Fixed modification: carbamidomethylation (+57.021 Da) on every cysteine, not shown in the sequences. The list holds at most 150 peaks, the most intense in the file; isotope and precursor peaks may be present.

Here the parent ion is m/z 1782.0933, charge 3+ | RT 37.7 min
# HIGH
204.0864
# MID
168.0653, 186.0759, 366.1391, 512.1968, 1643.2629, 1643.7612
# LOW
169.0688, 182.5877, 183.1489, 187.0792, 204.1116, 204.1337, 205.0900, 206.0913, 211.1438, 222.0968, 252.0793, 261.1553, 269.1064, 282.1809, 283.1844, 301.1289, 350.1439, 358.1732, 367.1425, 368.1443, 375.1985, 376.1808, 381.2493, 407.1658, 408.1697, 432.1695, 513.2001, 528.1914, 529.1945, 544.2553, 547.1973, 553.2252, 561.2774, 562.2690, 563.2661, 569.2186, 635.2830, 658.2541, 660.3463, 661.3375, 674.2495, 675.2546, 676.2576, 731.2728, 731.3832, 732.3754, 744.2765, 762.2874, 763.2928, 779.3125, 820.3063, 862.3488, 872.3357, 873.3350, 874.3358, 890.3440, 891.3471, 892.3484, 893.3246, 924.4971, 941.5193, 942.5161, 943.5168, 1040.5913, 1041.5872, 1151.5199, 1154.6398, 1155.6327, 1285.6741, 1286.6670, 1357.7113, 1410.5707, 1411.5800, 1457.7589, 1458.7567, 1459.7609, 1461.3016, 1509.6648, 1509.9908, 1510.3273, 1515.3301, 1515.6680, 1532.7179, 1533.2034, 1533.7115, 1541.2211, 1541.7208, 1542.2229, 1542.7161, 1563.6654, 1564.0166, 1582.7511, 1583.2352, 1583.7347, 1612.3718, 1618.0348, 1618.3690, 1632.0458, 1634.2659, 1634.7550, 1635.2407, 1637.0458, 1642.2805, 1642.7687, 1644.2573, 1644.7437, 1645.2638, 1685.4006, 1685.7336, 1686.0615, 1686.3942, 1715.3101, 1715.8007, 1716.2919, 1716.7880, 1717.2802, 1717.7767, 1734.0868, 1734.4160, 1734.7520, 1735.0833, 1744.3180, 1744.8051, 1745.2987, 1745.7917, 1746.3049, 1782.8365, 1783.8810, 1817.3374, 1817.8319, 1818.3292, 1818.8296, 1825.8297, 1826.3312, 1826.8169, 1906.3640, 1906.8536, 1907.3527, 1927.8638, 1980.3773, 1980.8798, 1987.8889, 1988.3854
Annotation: no assignments
Ranking: no reliable match
Measured neutral mass: 5343.258 Da

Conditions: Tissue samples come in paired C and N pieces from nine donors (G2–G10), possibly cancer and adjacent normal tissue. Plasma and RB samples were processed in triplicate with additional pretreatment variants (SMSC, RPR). Digestion enzyme: trypsin. Ion dissociation was performed by HCD.